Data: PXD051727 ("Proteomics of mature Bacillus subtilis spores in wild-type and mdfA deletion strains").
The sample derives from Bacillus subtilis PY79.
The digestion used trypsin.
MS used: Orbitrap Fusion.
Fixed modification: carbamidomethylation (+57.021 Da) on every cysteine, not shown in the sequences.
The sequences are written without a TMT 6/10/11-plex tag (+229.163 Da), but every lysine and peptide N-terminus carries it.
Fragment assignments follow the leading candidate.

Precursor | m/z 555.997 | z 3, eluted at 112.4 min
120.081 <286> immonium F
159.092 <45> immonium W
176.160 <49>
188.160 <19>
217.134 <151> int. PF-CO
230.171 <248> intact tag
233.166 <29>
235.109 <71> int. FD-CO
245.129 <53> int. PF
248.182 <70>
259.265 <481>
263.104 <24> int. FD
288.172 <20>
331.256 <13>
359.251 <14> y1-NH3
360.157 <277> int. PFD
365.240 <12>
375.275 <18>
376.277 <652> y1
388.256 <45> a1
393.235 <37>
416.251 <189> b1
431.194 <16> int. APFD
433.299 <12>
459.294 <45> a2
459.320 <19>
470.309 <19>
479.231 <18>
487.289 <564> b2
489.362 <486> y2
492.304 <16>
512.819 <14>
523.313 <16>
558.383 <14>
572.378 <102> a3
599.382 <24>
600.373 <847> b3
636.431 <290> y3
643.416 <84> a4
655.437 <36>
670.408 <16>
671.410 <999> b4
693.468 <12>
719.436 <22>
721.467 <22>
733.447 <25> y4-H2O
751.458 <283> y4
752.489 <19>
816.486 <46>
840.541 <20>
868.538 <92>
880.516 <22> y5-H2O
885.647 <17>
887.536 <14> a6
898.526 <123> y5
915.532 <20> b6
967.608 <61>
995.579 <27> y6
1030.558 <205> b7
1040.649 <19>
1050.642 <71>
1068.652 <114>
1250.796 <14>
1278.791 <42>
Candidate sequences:
1. WALAPFDFLK (confidence 0.99)
Mods: only the fixed ones
Molecular formula: C78[13C]8H126N14[15N]2O17
Calculated mass: 1664.9696 Da
Explained intensity: 80%
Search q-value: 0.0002
From protein: Trehalose-6-phosphate hydrolase (treA, P39795)
Position in protein: 293-302
Taxon: Bacillus subtilis
Precursor neutral mass: 1664.969 Da
Residues the ladder does not order: none